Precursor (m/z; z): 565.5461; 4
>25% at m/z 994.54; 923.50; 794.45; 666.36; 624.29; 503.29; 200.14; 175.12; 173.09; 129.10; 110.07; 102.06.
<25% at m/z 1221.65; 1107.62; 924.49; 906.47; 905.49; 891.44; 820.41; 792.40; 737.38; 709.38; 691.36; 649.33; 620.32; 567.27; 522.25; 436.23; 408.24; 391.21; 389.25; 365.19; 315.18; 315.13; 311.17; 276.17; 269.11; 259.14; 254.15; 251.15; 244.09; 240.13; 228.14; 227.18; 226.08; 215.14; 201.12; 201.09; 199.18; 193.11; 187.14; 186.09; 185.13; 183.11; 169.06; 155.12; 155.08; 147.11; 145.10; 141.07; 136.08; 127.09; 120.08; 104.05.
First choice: ANIHMGITAENIAEKYNITR (99%)
PTMs: none
From protein: Acetyl-CoA C-acetyltransferase (atoB, A0A0B7GYD1)
Protein positions: 156-175
Neutral mass: 2258.155 Da
Order taken from the database: A1-N2, I3-H4, T8-E10
Peak annotations:
175.12 y1 +R
276.17 y2 +T
389.25 y3 +I
503.29 y4 +N
666.36 y5 +Y
794.45 y6 +K
923.50 y7 +E
994.54 y8 +A
1107.62 y9 +I
1221.65 y10 +N
186.09 b2 +AN
436.23 b4 +IH
567.27 b5 +M
624.29 b6 +G
737.38 b7 +I
259.14 y2-NH3
649.33 y5-NH3
905.49 y7-H2O
906.47 y7-NH3
169.06 b2-NH3
820.41 b8-H2O
891.44 b9-H2O
408.24 a4
709.38 a7
145.10 int. TA-CO
155.08 int. TA-H2O
173.09 int. TA
185.13 int. IA
187.14 int. IT-CO
200.14 int. NI-CO
201.09 int. AE
215.14 int. IT
226.08 int. EN-H2O
228.14 int. NI
244.09 int. EN
251.15 int. IH
269.11 int. HM
315.13 int. AEN
102.06 immonium E
104.05 immonium M
110.07 immonium H
136.08 immonium Y

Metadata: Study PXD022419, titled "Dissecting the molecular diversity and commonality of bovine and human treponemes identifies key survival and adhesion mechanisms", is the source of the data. Conditions of this sample: material: cell pellet. Enzymatic digestion was performed using trypsin. Acquired on Q Exactive.